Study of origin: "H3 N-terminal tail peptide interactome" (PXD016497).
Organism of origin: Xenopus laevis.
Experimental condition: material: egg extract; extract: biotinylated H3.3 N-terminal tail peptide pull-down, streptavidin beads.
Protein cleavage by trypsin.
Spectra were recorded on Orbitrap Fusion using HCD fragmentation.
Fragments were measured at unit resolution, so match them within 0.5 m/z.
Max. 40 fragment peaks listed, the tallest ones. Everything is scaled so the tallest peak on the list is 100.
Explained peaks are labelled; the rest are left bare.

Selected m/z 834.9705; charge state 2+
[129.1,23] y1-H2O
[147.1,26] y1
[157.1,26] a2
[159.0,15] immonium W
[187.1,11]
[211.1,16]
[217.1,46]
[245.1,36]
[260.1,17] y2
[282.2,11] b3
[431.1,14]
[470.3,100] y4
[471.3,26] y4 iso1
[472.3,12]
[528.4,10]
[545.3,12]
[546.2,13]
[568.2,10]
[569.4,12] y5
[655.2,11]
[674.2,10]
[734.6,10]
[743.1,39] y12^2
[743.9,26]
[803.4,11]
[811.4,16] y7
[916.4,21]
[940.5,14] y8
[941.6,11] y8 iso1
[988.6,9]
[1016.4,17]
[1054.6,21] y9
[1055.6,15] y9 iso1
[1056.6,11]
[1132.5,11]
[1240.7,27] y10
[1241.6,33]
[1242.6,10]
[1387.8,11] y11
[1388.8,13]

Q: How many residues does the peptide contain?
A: 14 residues.

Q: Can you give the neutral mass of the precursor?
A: With 1.00728 as the proton mass, (m/z − 1.00728) × 2 = 1667.926 Da.

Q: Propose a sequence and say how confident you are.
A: ALPFWNEEIVPLIK
Estimated confidence: almost certain, 99%
Alternatives: none